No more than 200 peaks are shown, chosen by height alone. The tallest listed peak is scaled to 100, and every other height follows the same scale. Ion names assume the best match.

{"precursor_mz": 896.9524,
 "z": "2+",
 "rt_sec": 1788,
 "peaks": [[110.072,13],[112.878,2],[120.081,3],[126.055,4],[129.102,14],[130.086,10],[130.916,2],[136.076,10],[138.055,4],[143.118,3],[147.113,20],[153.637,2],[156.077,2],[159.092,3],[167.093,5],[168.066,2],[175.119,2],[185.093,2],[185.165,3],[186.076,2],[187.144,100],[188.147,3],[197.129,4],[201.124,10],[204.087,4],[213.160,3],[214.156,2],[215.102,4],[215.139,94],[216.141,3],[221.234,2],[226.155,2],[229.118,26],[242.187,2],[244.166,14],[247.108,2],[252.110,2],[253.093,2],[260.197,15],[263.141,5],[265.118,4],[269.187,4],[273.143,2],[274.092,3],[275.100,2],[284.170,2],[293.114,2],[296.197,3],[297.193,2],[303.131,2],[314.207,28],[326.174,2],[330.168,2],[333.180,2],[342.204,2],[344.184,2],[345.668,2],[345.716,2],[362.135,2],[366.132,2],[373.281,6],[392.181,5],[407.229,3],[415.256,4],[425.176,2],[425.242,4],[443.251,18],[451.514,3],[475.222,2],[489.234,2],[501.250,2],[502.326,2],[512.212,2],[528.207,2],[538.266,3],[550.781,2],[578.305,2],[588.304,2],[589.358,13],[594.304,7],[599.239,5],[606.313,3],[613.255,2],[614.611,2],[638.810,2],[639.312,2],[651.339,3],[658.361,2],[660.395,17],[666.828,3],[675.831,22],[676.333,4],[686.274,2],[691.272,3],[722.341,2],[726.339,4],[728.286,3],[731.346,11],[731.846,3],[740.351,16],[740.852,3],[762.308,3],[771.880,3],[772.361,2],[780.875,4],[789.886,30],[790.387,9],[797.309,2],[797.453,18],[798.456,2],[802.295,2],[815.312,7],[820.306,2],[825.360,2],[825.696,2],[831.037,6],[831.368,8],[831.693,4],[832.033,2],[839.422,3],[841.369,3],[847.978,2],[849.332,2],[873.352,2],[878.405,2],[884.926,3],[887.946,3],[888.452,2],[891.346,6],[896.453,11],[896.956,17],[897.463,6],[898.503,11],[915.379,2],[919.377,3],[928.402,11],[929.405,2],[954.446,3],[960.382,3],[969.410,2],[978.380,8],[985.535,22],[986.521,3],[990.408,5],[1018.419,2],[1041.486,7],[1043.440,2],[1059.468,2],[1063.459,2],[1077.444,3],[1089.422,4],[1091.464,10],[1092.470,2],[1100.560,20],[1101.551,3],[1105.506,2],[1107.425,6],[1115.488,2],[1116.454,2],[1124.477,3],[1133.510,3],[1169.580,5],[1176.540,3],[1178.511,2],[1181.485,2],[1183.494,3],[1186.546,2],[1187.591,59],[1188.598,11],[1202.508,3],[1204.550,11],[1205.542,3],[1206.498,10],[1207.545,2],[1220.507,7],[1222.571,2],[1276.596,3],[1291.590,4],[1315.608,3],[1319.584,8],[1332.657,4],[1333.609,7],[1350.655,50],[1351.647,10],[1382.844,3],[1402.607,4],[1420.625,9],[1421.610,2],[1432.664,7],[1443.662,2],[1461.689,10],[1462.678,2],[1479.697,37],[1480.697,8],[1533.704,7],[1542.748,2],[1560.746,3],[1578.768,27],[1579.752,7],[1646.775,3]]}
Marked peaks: y1 147.113; y2 260.197; y3 373.281; y4 502.326; y5 589.358; y6 660.395; y7 797.453; y9 985.535; y10 1100.560; y10^2 550.781; y11 1187.591; y11^2 594.304; y12 1350.655; y12^2 675.831; y13 1479.697; y13^2 740.351; y14 1578.768; y14^2 789.886; b2 215.139; b3 314.207; b4 443.251; b5 606.313; b10 1133.510; b11 1204.550; b12 1291.590; b13 1420.625; b14 1533.704; y1-H2O 129.102; y1-NH3 130.086; y2-H2O 242.187; y11-H2O 1169.580; y12-H2O^2 666.828; y13-H2O 1461.689; y13-H2O^2 731.346; y14-H2O 1560.746; y14-H2O^2 780.875; b2-H2O 197.129; b3-H2O 296.197; b4-H2O 425.242; b5-H2O 588.304; b11-H2O 1186.546; b13-H2O 1402.607; a2 187.144; a4 415.256; parent-H2O^2 887.946; parent^2 896.956; internal IV-CO 185.165; internal VE-CO 201.124; internal IV 213.160; internal VE 229.118; internal EY-CO 265.118; internal EY 293.114; internal SEI 330.168; internal IVE 342.204; internal YSD 366.132; internal VEY 392.181; internal HASE 425.176; Imm-H 110.072; Imm-Y 136.076; a2+i 188.147; b2+i 216.141; y12^2+i 676.333; y13-H2O^2+i 731.846; y13^2+i 740.852; y14^2+i 790.387; y7+i 798.456; parent-H2O^2+i 888.452; parent^2+i 897.463; y11+i 1188.598; y12+i 1351.647; y13+i 1480.697
Potential peptides:
1) TIVEYSDSTHASEILK (very strong)
Backbone bonds with an ion: 13 of 15
Source protein: Histone demethylase JHD2 (JHD2, P47156)
Location: 101-116
Organism: Saccharomyces cerevisiae
Peptide ends: one end was not made by the enzyme

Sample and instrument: This one is from Saccharomyces cerevisiae. Peptides were generated by digestion with trypsin. Fragmentation: HCD; instrument: Q Exactive HF.